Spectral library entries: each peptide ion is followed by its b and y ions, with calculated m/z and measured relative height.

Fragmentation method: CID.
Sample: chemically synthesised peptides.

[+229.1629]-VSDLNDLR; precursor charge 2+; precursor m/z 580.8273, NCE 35
BEGIN PEAKS
(175.1190 3) (y1)
(288.2030 66) (y2)
(329.2386 3) (b1)
(531.2976 21) (b3)
(630.3569 18) (y5)
(644.3817 2) (b4)
(758.4246 2) (b5)
(832.4159 4) (y7)
(873.4515 100) (b6)
(986.5356 3) (b7)
END PEAKS

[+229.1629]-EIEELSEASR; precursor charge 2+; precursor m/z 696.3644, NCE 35
BEGIN PEAKS
(262.1510 3) (y2)
(331.6770 23) (y6 2+)
(333.1881 44) (y3)
(359.2128 63) (b1)
(462.2307 6) (y4)
(472.2969 31) (b2)
(549.2627 19) (y5)
(601.3395 67) (b3)
(662.3468 76) (y6)
(730.3821 100) (b4)
(791.3893 54) (y7)
(843.4661 59) (b5)
(920.4319 52) (y8)
(930.4982 34) (b6)
(1033.5160 79) (y9)
(1059.5408 71) (b7)
(1130.5779 37) (b8)
(1217.6099 28) (b9)
END PEAKS

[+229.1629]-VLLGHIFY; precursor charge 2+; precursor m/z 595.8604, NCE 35
BEGIN PEAKS
(329.2386 9) (b1)
(375.2472 100) (b5 2+)
(431.7447 2) (y7 2+)
(431.7892 99) (b6 2+)
(442.3227 3) (b2)
(505.3234 68) (b7 2+)
(555.4067 3) (b3)
(579.2925 1) (y4)
(612.4282 15) (b4)
(749.4871 24) (b5)
(862.5712 16) (b6)
END PEAKS

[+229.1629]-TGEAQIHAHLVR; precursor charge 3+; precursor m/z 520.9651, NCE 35
BEGIN PEAKS
(175.1190 12) (y1)
(274.1874 6) (y2)
(298.1874 3) (y5 2+)
(331.2179 3) (b1)
(366.7168 63) (y6 2+)
(387.2714 12) (y3)
(388.2393 9) (b2)
(423.2589 23) (y7 2+)
(483.7639 100) (b7 2+)
(487.2881 3) (y8 2+)
(517.2819 14) (b3)
(524.3303 4) (y4)
(587.3280 13) (y10 2+)
(588.3190 23) (b4)
(595.3674 68) (y5)
(615.8387 3) (y11 2+)
(644.3540 25) (b10 2+)
(693.8882 54) (b11 2+)
(716.3776 43) (b5)
(732.4264 41) (y6)
(829.4617 42) (b6)
(845.5104 8) (y7)
(966.5206 1) (b7)
(1037.5577 2) (b8)
END PEAKS

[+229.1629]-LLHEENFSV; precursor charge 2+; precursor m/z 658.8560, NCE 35
BEGIN PEAKS
(343.2543 3) (b1)
(352.1867 1) (y3)
(361.7236 7) (b4 2+)
(426.2448 12) (b5 2+)
(456.3383 7) (b2)
(466.2296 1) (y4)
(483.2663 100) (b6 2+)
(556.8005 87) (b7 2+)
(593.3973 16) (b3)
(595.2722 1) (y5)
(600.3165 40) (b8 2+)
(722.4398 12) (b4)
(724.3148 1) (y6)
(851.4824 14) (b5)
(861.3737 3) (y7)
(965.5254 8) (b6)
(974.4578 1) (y8)
(1112.5938 2) (b7)
END PEAKS

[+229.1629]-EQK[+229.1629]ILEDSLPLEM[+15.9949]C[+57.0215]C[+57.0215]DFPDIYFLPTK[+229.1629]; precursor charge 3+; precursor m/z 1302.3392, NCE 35
BEGIN PEAKS
(376.2757 3) (y1)
(422.7683 2) (b3 2+)
(477.3234 2) (y2)
(479.3103 1) (b4 2+)
(487.2714 3) (b2)
(535.8524 4) (b5 2+)
(574.3762 62) (y3)
(600.3737 4) (b6 2+)
(657.8871 29) (b7 2+)
(687.4603 18) (y4)
(701.4031 6) (b8 2+)
(735.4157 1) (y10 2+)
(757.9451 14) (b9 2+)
(806.4716 3) (b10 2+)
(834.5287 20) (y5)
(844.5293 3) (b3)
(863.0135 9) (b11 2+)
(927.5349 10) (b12 2+)
(952.9598 1) (y13 2+)
(957.6133 5) (b4)
(997.5920 32) (y6)
(1001.0526 8) (b13 2+)
(1026.4775 2) (y14 2+)
(1070.6974 9) (b5)
(1081.0679 3) (b14 2+)
(1110.6760 20) (y7)
(1147.5409 2) (y16 2+)
(1161.0833 7) (b15 2+)
(1196.0673 24) (y17 2+)
(1199.7400 8) (b6)
(1218.5967 94) (b16 2+)
(1225.7030 5) (y8)
(1252.6093 4) (y18 2+)
(1292.1309 5) (b17 2+)
(1314.7670 23) (b7)
(1322.7557 63) (y9)
(1340.6572 2) (b18 2+)
(1398.1708 43) (b19 2+)
(1401.7990 10) (b8)
(1454.7128 47) (b20 2+)
(1469.8242 36) (y10)
(1514.8831 68) (b9)
(1536.2444 31) (b21 2+)
(1584.8511 8) (y11)
(1609.7787 15) (b22 2+)
(1611.9358 2) (b10)
(1666.3207 100) (b23 2+)
(1709.8730 2) (y24 2+)
(1725.0199 10) (b11)
(1744.8817 5) (y12)
(1765.3708 5) (b25 2+)
(1854.0625 8) (b12)
(1904.9124 7) (y13)
END PEAKS

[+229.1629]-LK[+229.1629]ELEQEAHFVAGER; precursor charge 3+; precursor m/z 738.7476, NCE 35
BEGIN PEAKS
(343.2543 8) (b1)
(350.7597 8) (b2 2+)
(361.1830 8) (y3)
(408.2116 17) (y7 2+)
(415.2810 73) (b3 2+)
(432.2201 24) (y4)
(443.7301 8) (y8 2+)
(471.8231 34) (b4 2+)
(508.2514 2) (y9 2+)
(531.2885 41) (y5)
(536.3444 97) (b5 2+)
(572.2807 5) (y10 2+)
(600.3737 66) (b6 2+)
(636.8020 3) (y11 2+)
(664.8950 92) (b7 2+)
(678.3569 75) (y6)
(693.3441 10) (y12 2+)
(700.5121 100) (b2)
(757.8654 3) (y13 2+)
(768.9429 97) (b9 2+)
(815.4158 64) (y7)
(829.5547 15) (b3)
(842.4772 58) (b10 2+)
(886.4530 53) (y8)
(892.0114 27) (b11 2+)
(927.5299 27) (b12 2+)
(936.4943 27) (y14 2+)
(942.6389 8) (b4)
(956.0406 12) (b13 2+)
(1015.4955 25) (y9)
(1020.5620 88) (b14 2+)
(1071.6814 19) (b5)
(1143.5542 25) (y10)
(1199.7400 5) (b6)
(1272.5967 14) (y11)
(1328.7826 10) (b7)
(1385.6808 12) (y12)
(1399.8197 20) (b8)
(1514.7234 2) (y13)
END PEAKS

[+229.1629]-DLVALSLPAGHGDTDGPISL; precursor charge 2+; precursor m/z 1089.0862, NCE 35
BEGIN PEAKS
(345.1971 45) (b1)
(429.2708 8) (y4)
(458.2812 15) (b2)
(486.2922 11) (y5)
(557.3496 9) (b3)
(570.2700 4) (y12 2+)
(601.3192 2) (y6)
(628.3867 13) (b4)
(652.3822 7) (b11 2+)
(675.3384 4) (y14 2+)
(702.3668 7) (y7)
(738.4064 5) (b13 2+)
(741.4708 33) (b5)
(775.3965 3) (y16 2+)
(788.9302 9) (b14 2+)
(810.9150 34) (y17 2+)
(817.3938 8) (y8)
(828.5028 37) (b6)
(846.4437 98) (b15 2+)
(860.4492 11) (y18 2+)
(874.4153 7) (y9)
(874.9545 10) (b16 2+)
(916.9913 15) (y19 2+)
(923.4808 68) (b17 2+)
(941.5869 60) (b7)
(980.0229 58) (b18 2+)
(1011.4742 19) (y10)
(1023.5389 100) (b19 2+)
(1038.6396 20) (b8)
(1068.4956 14) (y11)
(1109.6768 10) (b9)
(1139.5327 6) (y12)
(1166.6982 11) (b10)
(1236.5854 65) (y13)
(1303.7572 29) (b11)
(1349.6696 15) (y14)
(1360.7786 6) (b12)
(1436.7015 16) (y15)
(1475.8055 12) (b13)
(1549.7856 9) (y16)
(1620.8228 5) (y17)
(1691.8801 19) (b15)
(1719.8912 5) (y18)
(1832.9752 32) (y19)
END PEAKS

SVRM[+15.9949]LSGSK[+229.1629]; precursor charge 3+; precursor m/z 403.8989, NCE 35
BEGIN PEAKS
(172.1080 1) (b3 2+)
(187.1077 9) (b2)
(188.6415 1) (y1 2+)
(232.1575 13) (y2 2+)
(245.6257 2) (b4 2+)
(260.6682 16) (y3 2+)
(302.1678 26) (b5 2+)
(304.1843 12) (y4 2+)
(343.2088 65) (b3)
(345.6838 100) (b6 2+)
(360.7263 11) (y5 2+)
(374.1945 27) (b7 2+)
(376.2757 54) (y1)
(417.7105 19) (b8 2+)
(463.3078 27) (y2)
(490.2442 4) (b4)
(512.2946 54) (y7 2+)
(520.3292 76) (y3)
(561.8287 1) (y8 2+)
(603.3283 13) (b5)
(607.3613 12) (y4)
(690.3604 14) (b6)
(747.3818 5) (b7)
END PEAKS